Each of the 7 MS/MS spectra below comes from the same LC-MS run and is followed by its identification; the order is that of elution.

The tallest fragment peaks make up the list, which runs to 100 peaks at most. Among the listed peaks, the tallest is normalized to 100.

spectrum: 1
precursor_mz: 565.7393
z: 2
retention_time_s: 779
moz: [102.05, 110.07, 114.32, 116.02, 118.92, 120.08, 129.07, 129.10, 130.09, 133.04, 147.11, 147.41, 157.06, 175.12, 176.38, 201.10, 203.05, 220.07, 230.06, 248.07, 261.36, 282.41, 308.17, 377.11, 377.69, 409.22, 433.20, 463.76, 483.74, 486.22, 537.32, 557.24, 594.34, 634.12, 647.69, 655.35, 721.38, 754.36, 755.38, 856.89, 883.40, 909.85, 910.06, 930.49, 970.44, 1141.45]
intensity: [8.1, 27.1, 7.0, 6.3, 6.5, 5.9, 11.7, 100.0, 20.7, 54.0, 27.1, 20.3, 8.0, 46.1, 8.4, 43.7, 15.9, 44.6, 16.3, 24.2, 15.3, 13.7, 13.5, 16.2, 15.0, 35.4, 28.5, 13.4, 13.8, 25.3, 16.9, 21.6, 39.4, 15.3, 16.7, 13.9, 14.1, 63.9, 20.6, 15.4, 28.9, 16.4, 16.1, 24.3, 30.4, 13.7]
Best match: C[Carbamidomethyl]SEC[Carbamidomethyl]GKSFR [99%]
Mods: carbamidomethylation on C1 and carbamidomethylation on C4 | Mass error: -0.4 ppm | Precursor neutral mass: 1129.464 Da
Fragment matches:
  754.36 y6+
  133.04 a1+
  175.12 y1+
  220.07 a2+
  594.34 y5+
  409.22 y3+
  970.44 y8+
  883.40 y7+
  433.20 y7-H2O++
  248.07 b2+
  230.06 b2-H2O+
  377.11 b3+
  377.69 y6++
  102.05 imm(E)
  120.08 imm(F)

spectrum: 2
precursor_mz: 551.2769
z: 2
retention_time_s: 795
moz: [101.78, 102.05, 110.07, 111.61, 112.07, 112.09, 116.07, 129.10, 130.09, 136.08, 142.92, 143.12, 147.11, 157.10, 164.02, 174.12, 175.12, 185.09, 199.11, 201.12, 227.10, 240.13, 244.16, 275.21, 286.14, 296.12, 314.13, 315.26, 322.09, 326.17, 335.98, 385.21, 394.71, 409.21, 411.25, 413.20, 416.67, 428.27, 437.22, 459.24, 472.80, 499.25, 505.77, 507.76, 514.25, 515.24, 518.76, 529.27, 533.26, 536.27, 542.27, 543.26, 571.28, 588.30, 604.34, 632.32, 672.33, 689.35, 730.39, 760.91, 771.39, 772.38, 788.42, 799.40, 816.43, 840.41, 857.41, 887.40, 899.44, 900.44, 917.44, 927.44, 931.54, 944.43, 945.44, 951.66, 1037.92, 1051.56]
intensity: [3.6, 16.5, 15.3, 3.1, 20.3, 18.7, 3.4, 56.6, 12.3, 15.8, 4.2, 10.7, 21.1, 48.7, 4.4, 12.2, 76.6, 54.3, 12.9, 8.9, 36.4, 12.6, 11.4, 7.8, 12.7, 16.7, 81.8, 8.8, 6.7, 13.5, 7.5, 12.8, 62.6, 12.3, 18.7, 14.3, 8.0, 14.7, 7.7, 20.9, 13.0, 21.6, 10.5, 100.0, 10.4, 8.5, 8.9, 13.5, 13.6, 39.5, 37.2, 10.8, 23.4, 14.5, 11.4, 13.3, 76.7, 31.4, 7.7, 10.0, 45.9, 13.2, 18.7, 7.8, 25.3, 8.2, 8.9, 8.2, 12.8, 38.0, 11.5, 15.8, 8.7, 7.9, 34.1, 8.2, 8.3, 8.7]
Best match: SPEVTC[Carbamidomethyl]PRR [99%]
Mods: carbamidomethylation on C6 | Mass error: -0.4 ppm | Precursor neutral mass: 1100.539 Da
Fragment matches:
  507.76 y8++
  314.13 b3+
  672.33 y5-NH3+
  175.12 y1+
  394.71 y6++
  185.09 b2+
  157.10 a2+
  771.39 y6-NH3+
  900.44 y7-NH3+
  542.27 parent-H2O++
  227.10 PE internal
  689.35 y5+
  571.28 y4-NH3+
  499.25 y8-NH3++
  459.24 y7++
  112.09 imm(R-NH3)
  411.25 y3-NH3+
  788.42 y6+
  296.12 b3-H2O+
  102.05 imm(E)
  927.44 b8+
  428.27 y3+
  588.30 y4+
  413.20 b4+
  326.17 PEV internal
  199.11 PE-CO internal
  899.44 a8+
  385.21 a4+
  286.14 a3+
  514.25 b5+
  201.12 VT internal
  515.24 TC[Carbamidomethyl]PR internal

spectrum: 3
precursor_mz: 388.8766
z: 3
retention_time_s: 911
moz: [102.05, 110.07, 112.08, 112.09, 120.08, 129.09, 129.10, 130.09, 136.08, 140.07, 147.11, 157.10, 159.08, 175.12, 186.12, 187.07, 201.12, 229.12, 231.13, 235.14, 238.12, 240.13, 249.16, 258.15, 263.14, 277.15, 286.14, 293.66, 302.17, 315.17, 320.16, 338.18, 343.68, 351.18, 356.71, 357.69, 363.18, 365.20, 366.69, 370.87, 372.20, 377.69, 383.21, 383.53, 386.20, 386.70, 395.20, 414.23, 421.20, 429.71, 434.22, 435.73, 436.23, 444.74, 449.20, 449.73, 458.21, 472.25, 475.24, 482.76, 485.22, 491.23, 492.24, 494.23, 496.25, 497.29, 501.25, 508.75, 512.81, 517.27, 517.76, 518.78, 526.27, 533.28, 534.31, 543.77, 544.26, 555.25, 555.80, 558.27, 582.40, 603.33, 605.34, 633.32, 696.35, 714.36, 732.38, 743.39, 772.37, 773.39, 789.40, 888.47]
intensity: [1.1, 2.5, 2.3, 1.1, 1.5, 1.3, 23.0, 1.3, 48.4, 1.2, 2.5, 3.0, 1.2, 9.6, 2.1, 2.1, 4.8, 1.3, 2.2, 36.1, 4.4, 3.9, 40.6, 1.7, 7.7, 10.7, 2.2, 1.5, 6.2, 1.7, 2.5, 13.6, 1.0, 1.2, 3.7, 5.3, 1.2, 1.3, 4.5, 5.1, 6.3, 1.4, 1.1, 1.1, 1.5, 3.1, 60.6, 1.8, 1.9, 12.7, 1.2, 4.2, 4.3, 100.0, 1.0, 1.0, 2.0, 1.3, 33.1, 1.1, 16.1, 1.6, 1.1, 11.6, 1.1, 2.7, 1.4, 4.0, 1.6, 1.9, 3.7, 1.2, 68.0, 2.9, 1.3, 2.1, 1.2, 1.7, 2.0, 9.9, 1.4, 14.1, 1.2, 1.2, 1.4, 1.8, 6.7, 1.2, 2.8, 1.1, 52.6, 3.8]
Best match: IYVGEKHYR [99%]
Mods: none | Mass error: -0.7 ppm | Precursor neutral mass: 1163.608 Da
Fragment matches:
  444.74 y7++
  526.27 y8++
  395.20 y6++
  789.40 y6+
  136.08 imm(Y)
  249.16 a2+
  235.14 YV-CO internal
  475.24 y3+
  129.10 VG-CO internal
  603.33 y4+
  338.18 y2+
  277.15 b2+
  558.27 EKHY internal
  175.12 y1+
  263.14 YV internal
  732.38 y5+
  302.17 y4++
  357.69 y5-H2O++
  366.69 y5++
  238.12 y3++
  436.23 y7-NH3++
  435.73 y7-H2O++
  240.13 EK-H2O internal
  888.47 y7+
  157.10 VG internal
  772.37 y6-NH3+
  110.07 imm(H)
  320.16 YVG internal
  286.14 VGE internal
  187.07 GE internal
  458.21 y3-NH3+
  517.27 y8-H2O++
  414.23 VGEK internal
  714.36 y5-H2O+
  315.17 GEK internal
  258.15 EK internal
  386.20 y6-H2O++
  293.66 y4-NH3++
  159.08 GE-CO internal
  351.18 y8+++
  102.05 imm(E)
  112.09 imm(R-NH3)
  449.20 YVGE internal

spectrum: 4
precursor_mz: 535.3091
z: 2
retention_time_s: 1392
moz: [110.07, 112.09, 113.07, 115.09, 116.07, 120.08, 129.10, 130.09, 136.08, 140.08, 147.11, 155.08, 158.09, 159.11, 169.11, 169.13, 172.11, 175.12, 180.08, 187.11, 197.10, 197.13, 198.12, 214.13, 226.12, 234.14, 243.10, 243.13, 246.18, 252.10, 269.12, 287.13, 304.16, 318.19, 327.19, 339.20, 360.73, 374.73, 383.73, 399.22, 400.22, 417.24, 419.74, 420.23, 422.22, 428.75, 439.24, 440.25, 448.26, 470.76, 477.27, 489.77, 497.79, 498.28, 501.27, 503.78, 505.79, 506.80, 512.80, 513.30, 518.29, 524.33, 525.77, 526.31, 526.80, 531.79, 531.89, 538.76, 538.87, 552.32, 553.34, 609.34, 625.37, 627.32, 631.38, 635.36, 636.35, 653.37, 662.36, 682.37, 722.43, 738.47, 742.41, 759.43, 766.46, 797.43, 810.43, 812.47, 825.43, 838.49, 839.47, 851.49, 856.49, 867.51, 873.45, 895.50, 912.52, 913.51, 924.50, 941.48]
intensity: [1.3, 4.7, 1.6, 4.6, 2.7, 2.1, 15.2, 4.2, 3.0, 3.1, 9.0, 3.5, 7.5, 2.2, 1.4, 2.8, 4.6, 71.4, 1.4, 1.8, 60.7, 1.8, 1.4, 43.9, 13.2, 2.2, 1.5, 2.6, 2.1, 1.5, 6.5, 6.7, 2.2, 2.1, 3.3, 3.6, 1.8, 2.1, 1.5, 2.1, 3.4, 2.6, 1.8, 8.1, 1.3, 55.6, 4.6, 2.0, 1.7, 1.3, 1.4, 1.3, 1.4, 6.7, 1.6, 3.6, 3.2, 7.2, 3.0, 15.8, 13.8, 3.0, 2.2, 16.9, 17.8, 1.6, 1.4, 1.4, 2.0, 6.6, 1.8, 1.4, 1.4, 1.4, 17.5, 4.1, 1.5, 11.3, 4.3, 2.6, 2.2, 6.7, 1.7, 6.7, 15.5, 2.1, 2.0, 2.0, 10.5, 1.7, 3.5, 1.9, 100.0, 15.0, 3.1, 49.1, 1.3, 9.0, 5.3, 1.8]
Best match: GRPQLTLER [99%]
Mods: none | Mass error: -0.3 ppm | Precursor neutral mass: 1068.604 Da
Fragment matches:
  856.49 y7+
  175.12 y1+
  197.10 b2-NH3+
  428.75 y7++
  895.50 b8+
  214.13 b2+
  526.80 parent-NH3++
  631.38 y5+
  526.31 parent-H2O++
  766.46 b7+
  867.51 a8+
  518.29 y4+
  226.12 PQ internal
  653.37 b6+
  420.23 y7-NH3++
  158.09 y1-NH3+
  506.80 y8++
  498.28 y8-NH3++
  759.43 y6+
  287.13 y2-NH3+
  552.32 b5+
  112.09 imm(R-NH3)
  439.24 b4+
  635.36 b6-H2O+
  339.20 PQL internal
  839.47 y7-NH3+
  400.22 y3-NH3+
  327.19 b6++
  524.33 a5+
  243.13 LE internal
  682.37 PQLTLE internal
  417.24 y3+
  304.16 y2+
  318.19 b6-H2O++
  374.73 b7-H2O++
  440.25 PQLT internal
  553.34 PQLTL internal
  419.74 y7-H2O++
  742.41 y6-NH3+
  448.26 b8++
  501.27 y4-NH3+
  383.73 b7++
  497.79 y8-H2O++
  198.12 PQ-CO internal
  625.37 a6+

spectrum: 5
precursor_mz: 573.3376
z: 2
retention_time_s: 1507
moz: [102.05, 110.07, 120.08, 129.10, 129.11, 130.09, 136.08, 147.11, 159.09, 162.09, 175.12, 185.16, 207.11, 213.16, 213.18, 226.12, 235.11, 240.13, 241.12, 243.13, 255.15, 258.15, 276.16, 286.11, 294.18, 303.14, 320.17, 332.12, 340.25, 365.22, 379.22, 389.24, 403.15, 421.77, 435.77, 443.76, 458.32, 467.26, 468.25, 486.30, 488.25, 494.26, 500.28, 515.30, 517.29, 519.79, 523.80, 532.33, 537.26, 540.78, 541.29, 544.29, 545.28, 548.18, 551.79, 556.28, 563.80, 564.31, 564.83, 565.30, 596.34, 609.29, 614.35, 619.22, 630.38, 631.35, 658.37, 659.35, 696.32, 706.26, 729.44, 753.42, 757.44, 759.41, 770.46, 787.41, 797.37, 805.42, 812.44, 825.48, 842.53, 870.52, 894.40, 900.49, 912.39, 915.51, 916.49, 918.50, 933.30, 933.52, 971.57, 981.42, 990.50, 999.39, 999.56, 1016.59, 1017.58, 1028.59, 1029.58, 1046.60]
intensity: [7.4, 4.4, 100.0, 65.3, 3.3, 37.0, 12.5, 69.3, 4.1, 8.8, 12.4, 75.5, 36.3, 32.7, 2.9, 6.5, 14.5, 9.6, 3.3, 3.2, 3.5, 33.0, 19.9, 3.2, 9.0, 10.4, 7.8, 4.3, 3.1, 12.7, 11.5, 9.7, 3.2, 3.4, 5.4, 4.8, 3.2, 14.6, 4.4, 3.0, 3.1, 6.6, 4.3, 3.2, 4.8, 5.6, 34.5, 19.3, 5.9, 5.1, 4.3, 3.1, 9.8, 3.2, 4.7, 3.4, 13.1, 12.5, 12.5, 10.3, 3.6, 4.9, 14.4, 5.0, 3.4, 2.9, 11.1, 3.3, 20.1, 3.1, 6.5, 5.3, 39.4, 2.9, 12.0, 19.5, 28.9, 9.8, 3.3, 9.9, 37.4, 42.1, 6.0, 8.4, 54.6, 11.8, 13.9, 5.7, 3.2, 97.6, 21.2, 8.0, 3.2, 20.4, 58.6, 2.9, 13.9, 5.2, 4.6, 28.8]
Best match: VLYRPQLEK [99%]
Mods: none | Mass error: +0.2 ppm | Precursor neutral mass: 1144.661 Da
Fragment matches:
  933.52 y7+
  185.16 a2+
  147.11 y1+
  129.10 y1-H2O+
  999.56 b8+
  870.52 b7+
  757.44 b6+
  842.53 a7+
  130.09 y1-NH3+
  523.80 y8++
  258.15 y2-H2O+
  213.16 b2+
  1046.60 y8+
  971.57 a8+
  276.16 y2+
  532.33 b4+
  467.26 y7++
  614.35 y5+
  916.49 y7-NH3+
  136.08 imm(Y)
  564.83 parent-NH3++
  770.46 y6+
  915.51 y7-H2O+
  379.22 b6++
  545.28 YRPQ internal
  389.24 y3+
  320.17 YR internal
  102.05 imm(E)
  729.44 a6+
  226.12 PQ internal
  435.77 b7++
  1028.59 y8-H2O+
  1029.58 y8-NH3+
  500.28 b8++
  596.34 y5-H2O+
  129.11 imm(R)
  515.30 b4-NH3+
  243.13 LE internal

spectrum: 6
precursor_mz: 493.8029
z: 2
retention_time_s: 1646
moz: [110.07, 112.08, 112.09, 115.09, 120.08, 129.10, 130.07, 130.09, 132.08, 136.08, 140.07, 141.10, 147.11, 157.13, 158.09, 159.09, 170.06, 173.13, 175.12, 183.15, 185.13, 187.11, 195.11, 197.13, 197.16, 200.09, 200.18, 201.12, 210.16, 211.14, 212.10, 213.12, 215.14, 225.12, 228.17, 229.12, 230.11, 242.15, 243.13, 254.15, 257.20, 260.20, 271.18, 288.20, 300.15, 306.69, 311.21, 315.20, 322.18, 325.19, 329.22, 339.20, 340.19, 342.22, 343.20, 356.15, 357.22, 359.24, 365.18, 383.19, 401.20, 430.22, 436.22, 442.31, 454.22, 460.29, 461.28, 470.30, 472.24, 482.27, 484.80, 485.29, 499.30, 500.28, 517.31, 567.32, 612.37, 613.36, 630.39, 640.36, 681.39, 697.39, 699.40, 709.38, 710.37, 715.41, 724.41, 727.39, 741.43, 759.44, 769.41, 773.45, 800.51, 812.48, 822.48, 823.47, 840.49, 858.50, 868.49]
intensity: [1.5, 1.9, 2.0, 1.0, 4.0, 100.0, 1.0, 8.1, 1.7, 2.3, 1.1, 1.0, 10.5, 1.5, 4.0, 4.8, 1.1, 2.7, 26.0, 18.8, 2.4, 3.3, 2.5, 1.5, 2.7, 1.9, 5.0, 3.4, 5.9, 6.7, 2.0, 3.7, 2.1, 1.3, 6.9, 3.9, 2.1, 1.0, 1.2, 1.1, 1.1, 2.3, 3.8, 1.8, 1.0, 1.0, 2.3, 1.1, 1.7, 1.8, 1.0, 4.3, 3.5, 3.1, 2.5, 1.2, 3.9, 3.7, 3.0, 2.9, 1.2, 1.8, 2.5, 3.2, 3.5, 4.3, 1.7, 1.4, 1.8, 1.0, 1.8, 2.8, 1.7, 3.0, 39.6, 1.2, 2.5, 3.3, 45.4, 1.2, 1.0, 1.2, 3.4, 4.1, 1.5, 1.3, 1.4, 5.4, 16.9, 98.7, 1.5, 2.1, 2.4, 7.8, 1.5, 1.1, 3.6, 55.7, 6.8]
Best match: KVELGTALR [99%]
Mods: none | Mass error: -0.8 ppm | Precursor neutral mass: 985.591 Da
Fragment matches:
  759.44 y7+
  858.50 y8+
  630.39 y6+
  517.31 y5+
  175.12 y1+
  741.43 y7-H2O+
  812.48 b8+
  228.17 b2+
  211.14 b2-NH3+
  210.16 b2-H2O+
  200.18 a2+
  339.20 b3-H2O+
  460.29 y4+
  158.09 y1-NH3+
  229.12 VE internal
  357.22 b3+
  271.18 y2-NH3+
  359.24 y3+
  840.49 y8-H2O+
  340.19 b3-NH3+
  201.12 VE-CO internal
  699.40 b7+
  442.31 a4+
  342.22 y3-NH3+
  500.28 y5-NH3+
  485.29 parent-NH3++
  343.20 LGTA internal
  185.13 AL internal
  215.14 EL-CO internal
  230.11 GTA internal
  112.09 imm(R-NH3)
  212.10 GTA-H2O internal
  288.20 y2+
  484.80 parent-H2O++
  499.30 y5-H2O+
  157.13 AL-CO internal
  470.30 b4+
  225.12 EL-H2O internal
  243.13 EL internal
  401.20 ELGT internal
  300.15 ELG internal
  681.39 b7-H2O+
  329.22 a3+

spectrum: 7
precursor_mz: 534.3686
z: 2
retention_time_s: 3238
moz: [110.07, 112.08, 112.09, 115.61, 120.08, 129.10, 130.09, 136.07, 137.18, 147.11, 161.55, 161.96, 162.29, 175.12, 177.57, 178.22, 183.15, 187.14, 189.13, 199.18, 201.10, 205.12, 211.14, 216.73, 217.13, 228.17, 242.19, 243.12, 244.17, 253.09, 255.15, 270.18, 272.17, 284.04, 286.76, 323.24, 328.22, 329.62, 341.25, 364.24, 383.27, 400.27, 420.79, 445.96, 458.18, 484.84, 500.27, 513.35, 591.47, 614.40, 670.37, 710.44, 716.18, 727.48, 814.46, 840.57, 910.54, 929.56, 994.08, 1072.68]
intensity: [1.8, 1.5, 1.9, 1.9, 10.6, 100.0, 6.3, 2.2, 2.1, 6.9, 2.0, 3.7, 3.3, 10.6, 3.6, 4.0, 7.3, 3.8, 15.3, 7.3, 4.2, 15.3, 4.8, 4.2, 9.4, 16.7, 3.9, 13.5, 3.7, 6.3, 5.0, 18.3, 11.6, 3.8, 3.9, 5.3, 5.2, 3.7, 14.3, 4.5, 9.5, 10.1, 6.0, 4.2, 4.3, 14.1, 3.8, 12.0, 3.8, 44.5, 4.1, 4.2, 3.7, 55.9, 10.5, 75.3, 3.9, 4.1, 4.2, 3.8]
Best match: VKLLTLKPR [99%]
Mods: none | Mass error: -0.0 ppm | Precursor neutral mass: 1066.723 Da
Fragment matches:
  840.57 y7+
  727.48 y6+
  614.40 y5+
  228.17 b2+
  341.25 b3+
  484.84 y8++
  513.35 y4+
  272.17 y2+
  175.12 y1+
  400.27 y3+
  420.79 y7++
  323.24 b3-H2O+
  328.22 LLT internal
  255.15 y2-NH3+
  211.14 b2-NH3+
  364.24 y6++
  242.19 KL internal
  112.09 imm(R-NH3)

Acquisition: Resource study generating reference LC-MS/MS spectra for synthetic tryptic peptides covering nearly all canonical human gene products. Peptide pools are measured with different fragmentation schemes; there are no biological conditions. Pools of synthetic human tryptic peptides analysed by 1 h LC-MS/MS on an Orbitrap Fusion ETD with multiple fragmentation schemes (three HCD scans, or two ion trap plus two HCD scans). The sample: run type: standard. The spectra were recorded with HCD fragmentation. Source: synthetic peptides.